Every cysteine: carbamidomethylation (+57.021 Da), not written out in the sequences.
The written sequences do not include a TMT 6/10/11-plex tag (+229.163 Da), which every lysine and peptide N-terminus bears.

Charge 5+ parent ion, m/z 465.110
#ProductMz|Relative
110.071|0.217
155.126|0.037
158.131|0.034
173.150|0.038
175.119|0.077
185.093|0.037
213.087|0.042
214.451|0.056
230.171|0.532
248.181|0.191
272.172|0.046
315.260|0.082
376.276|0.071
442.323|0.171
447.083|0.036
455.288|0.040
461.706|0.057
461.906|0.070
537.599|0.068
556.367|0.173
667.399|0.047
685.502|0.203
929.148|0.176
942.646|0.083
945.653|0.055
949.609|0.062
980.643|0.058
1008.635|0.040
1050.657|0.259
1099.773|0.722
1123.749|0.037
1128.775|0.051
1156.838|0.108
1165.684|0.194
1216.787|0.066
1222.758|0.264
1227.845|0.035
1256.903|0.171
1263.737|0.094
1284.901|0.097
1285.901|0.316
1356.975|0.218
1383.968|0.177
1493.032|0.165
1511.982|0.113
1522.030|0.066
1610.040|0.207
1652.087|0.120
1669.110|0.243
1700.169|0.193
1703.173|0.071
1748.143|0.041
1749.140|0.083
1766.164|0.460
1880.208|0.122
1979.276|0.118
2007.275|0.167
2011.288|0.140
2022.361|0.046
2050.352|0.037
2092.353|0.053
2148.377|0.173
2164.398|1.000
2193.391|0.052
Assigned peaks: 1099.773 = y5+ | 230.171 = intact tag | 1766.164 = y9+ | 1222.758 = b7+ | 1669.110 = y8+ | 556.367 = b3+ | 442.323 = b2+ | 1880.208 = y10+ | 1652.087 = y8-NH3+ | 1979.276 = y11+ | 1749.140 = y9-NH3+ | 315.260 = a1+ | 175.119 = y1+ | 461.906 = precursor-NH3^5 isotope | 461.706 = precursor-NH3^5 | 667.399 = PPKD internal | 272.172 = y2+ | 2022.361 = a10+ | 1748.143 = y9-H2O+ | 2050.352 = b10+
Ranking:
1. IVNPPKDLKKPR: 0.99
Share of listed intensity explained: 38%; Bond coverage: 7 of 11; From protein: Cytokine-like nuclear factor N-PAC (GLYR1, Q49A26); Location: 26-37; Protein's organism: Homo sapiens; Stretches of unproven order: P5-D7, L8-K10

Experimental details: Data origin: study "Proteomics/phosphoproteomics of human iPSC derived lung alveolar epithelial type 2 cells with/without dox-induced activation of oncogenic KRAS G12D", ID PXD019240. This one is from Homo sapiens. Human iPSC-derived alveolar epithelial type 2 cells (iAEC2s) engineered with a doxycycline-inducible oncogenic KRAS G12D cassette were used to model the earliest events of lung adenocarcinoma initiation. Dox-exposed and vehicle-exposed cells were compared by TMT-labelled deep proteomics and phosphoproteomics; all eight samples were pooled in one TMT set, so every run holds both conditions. Proteins were cut into peptides with trypsin. Mass spectrometer: Q Exactive HF-X. Multiply charged fragments may be listed at their singly charged m/z, since the data were charge-deconvoluted.